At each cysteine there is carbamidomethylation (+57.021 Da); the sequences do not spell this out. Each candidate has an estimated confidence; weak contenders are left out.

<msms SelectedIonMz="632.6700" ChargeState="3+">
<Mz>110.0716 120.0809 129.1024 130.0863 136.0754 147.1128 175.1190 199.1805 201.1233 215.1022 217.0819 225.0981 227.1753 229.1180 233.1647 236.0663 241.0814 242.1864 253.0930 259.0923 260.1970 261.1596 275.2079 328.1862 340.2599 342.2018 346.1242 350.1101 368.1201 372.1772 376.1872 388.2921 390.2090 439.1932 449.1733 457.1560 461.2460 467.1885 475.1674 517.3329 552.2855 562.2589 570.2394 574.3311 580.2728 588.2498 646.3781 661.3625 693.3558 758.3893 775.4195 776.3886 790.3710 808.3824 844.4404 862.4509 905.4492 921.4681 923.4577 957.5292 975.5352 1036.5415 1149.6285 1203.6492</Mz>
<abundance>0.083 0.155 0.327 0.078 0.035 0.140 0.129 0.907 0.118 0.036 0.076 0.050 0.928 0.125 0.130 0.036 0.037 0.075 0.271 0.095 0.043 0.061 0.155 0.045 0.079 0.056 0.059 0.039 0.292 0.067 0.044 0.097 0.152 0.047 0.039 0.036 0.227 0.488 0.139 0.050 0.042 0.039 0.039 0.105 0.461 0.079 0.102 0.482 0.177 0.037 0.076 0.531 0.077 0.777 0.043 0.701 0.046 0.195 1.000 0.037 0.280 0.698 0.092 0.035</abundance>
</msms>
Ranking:
- DHDVILDILSEEELKK	firm
Precursor error: -0.3 ppm
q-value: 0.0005
Precursor neutral mass: 1894.988 Da
Interpreted peaks: [(110.0716, "imm. H"), (129.1024, "y1-H2O"), (130.0863, "y1-NH3"), (147.1128, "y1"), (199.1805, "int. IL-CO"), (201.1233, "int. LS"), (215.1022, "int. DV"), (217.0819, "int. SE"), (225.0981, "a2"), (227.1753, "int. IL"), (229.1180, "int. LD"), (241.0814, "int. EE-H2O"), (242.1864, "int. LK"), (253.0930, "b2"), (259.0923, "int. EE"), (275.2079, "y2"), (328.1862, "int. DVI"), (342.2018, "int. ILD"), (346.1242, "int. SEE"), (350.1101, "b3-H2O"), (368.1201, "b3"), (372.1772, "int. EEL"), (388.2921, "y3"), (439.1932, "a4"), (449.1733, "b4-H2O"), (467.1885, "b4"), (475.1674, "int. SEEE"), (517.3329, "y4"), (552.2855, "b10-H2O^2+"), (562.2589, "b5-H2O"), (580.2728, "b5"), (646.3781, "y5"), (693.3558, "b6"), (758.3893, "y6-NH3"), (775.4195, "y6"), (790.3710, "b7-H2O"), (808.3824, "b7"), (844.4404, "y7-H2O"), (862.4509, "y7"), (921.4681, "b8"), (957.5292, "y8-H2O"), (975.5352, "y8"), (1203.6492, "y10")]

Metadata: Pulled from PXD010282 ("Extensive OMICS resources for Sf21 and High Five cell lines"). Species listed for the study: Spodoptera frugiperda and Trichoplusia ni. Experimental condition: strain: Sf21; material: cells; extract: tryptic peptides, high pH reversed-phase prefractionated; method: MaxQuant Andromeda peak list, HCD FTMS. enzyme=trypsin. These are deconvoluted peaks, so an ion of higher charge, the precursor included, can appear at its 1+ m/z.